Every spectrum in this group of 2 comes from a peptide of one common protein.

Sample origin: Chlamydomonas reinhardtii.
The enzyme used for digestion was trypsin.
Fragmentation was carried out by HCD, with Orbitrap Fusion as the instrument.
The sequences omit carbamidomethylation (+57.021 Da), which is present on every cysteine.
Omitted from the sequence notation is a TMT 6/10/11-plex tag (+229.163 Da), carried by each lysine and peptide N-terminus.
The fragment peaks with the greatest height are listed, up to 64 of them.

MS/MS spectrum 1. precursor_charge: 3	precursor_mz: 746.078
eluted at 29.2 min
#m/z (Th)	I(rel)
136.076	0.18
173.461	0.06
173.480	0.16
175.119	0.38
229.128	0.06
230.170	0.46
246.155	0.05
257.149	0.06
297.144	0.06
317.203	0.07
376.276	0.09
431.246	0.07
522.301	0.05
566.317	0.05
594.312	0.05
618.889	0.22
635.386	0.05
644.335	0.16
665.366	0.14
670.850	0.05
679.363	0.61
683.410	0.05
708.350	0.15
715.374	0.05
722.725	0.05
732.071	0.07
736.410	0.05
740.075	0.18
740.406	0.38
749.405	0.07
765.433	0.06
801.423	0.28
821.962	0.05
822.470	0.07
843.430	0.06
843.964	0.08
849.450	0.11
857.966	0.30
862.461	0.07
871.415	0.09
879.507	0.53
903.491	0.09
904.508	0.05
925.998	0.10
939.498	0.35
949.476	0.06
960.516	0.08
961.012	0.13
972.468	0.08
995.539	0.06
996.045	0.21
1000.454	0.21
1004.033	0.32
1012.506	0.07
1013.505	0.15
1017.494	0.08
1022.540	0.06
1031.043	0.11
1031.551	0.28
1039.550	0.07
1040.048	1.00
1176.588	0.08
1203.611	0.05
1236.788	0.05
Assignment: SNYNYEKPFLYLAR (99%)
Fragment assignments: 679.36 b7++; 879.51 y7; 230.17 tag ion; 175.12 y1; 740.41 precursor-NH3+++; 939.50 b11++; 857.97 b10++; 1031.55 b13++; 801.42 b9++; 618.89 y8++; 996.05 b12++; 1000.45 b6; 136.08 imm. Y; 740.08 precursor-H2O+++; 708.35 b4; 961.01 y13++ isotope; 849.45 b10-NH3++; 871.42 b5; 903.49 y12++; 972.47 a6; 960.52 y13++; 431.25 b2; 317.20 b1; 822.47 y11++ isotope; 765.43 y6-NH3; 1022.54 b13-H2O++; 229.13 y2-NH3; 670.85 b7-NH3++; 522.30 y4; 821.96 y11++; 683.41 y9++; 594.31 b3; 566.32 a3; 635.39 y5; 246.16 y2

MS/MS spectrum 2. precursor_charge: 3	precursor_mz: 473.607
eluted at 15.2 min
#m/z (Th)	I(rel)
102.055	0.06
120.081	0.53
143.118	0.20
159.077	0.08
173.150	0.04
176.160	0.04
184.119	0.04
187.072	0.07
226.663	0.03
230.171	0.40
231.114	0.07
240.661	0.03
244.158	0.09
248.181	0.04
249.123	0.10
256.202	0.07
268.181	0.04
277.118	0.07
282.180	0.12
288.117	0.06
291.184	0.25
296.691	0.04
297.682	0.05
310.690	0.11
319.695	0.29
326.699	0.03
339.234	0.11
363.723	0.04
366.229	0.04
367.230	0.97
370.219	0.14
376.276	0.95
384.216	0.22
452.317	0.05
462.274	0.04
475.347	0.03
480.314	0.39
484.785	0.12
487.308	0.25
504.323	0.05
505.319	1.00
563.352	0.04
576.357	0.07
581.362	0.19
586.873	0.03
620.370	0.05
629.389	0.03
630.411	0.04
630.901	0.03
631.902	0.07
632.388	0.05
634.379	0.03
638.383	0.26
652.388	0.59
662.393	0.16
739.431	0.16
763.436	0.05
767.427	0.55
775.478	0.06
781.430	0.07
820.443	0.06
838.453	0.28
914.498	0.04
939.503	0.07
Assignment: HITGEFEK (99%)
Fragment assignments: 505.32 y2; 367.23 b1; 376.28 y1; 652.39 y3; 767.43 b5; 120.08 imm. F; 230.17 tag ion; 480.31 b2; 319.70 b4++; 838.45 y5; 638.38 b4; 291.18 b3++; 487.31 y2-H2O; 384.22 b5++; 581.36 b3; 739.43 a5; 282.18 b3-H2O++; 339.23 a1; 310.69 b4-H2O++; 249.12 EF-CO internal; 244.16 y2-H2O++; 159.08 TG internal; 781.43 y4; 277.12 EF internal; 187.07 GE internal; 939.50 y6; 102.06 imm. E; 820.44 y5-H2O; 288.12 TGE internal; 452.32 a2; 620.37 b4-H2O; 184.12 b1++; 914.50 b6; 563.35 b3-H2O; 326.70 y3++; 634.38 y3-H2O; 240.66 b2++

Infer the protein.
GTP-binding nuclear protein (CHLRE_03g191050v5, A8IRX5).

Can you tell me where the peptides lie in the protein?
HITGEFEK (34-41), SNYNYEKPFLYLAR (157-170).

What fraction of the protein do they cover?
22 of 223 residues covered (10%).